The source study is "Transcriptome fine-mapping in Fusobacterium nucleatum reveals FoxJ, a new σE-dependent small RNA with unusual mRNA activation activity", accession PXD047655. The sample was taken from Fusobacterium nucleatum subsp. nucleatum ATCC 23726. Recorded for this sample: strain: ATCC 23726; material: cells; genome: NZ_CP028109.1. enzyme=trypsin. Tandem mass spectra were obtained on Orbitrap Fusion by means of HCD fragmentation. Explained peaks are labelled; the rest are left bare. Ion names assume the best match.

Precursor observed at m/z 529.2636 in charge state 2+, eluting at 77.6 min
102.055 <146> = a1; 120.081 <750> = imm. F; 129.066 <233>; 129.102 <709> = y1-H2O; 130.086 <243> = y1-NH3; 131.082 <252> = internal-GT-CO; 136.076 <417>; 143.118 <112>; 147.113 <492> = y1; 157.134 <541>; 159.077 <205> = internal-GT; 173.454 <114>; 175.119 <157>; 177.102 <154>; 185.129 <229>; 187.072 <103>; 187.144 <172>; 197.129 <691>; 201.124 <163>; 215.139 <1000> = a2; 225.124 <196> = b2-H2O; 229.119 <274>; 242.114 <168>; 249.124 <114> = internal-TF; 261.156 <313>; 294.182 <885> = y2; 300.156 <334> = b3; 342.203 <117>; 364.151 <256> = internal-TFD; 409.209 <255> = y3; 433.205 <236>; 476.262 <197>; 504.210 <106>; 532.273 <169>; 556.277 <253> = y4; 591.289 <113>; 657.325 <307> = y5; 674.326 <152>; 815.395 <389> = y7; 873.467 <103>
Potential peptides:
1. EIGTTFDFK - almost certain, 99%
Chemical formula: C49H72N10O16
Mass error: -0.1 ppm
From protein: ABC transporter, substrate-binding protein, family 5 (oppA1, D5RA99)
Stretches of unproven order: E1-I2